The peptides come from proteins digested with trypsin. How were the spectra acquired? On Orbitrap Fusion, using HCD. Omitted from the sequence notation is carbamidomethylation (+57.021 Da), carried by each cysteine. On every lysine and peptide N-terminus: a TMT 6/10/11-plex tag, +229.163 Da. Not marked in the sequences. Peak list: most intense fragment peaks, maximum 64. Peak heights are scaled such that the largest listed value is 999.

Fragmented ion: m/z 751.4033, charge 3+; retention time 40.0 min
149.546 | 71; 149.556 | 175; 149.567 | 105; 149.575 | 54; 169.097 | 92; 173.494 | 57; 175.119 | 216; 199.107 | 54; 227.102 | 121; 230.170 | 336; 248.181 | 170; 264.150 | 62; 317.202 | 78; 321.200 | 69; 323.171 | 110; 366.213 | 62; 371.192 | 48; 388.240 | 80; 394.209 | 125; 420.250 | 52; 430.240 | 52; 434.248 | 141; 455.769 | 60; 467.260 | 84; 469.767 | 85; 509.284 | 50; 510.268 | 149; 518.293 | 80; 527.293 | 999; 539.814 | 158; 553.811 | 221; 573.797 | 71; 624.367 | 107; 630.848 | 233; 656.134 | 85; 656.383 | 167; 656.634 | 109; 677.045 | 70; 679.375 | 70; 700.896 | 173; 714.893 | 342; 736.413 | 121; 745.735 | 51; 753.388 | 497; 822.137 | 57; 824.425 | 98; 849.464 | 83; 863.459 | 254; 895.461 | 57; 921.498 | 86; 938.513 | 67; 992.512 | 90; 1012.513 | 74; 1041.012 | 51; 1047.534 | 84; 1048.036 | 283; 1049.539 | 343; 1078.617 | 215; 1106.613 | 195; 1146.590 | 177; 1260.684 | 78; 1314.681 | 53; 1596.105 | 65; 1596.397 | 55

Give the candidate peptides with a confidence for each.
#1 SAPRPEAPAPGPAAPEPPSAR [99%]

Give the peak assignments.
169.097 AP internal, 175.119 y1+, 199.107 PE-CO internal, 227.102 PE internal, 230.170 tag ion, 264.150 y5++, 317.202 b1+, 321.200 b4++, 323.171 PAPG internal, 388.240 b2+, 394.209 PGPAA internal, 430.240 y4+, 434.248 b6++, 469.767 b7++, 509.284 y5-H2O+, 510.268 y5-NH3+, 518.293 b8++, 527.293 y5+, 553.811 b9++, 573.797 y12++, 624.367 b4-NH3+, 630.848 b11++, 679.375 b12++, 714.893 b13++, 745.735 p-NH3+++, 753.388 y7+, 824.425 y8+, 863.459 b16++, 895.461 y9+, 921.498 b7-NH3+, 992.512 y10+, 1049.539 y11+, 1078.617 a9+, 1106.613 b9+, 1146.590 y12+, 1260.684 b11+, 1314.681 y14+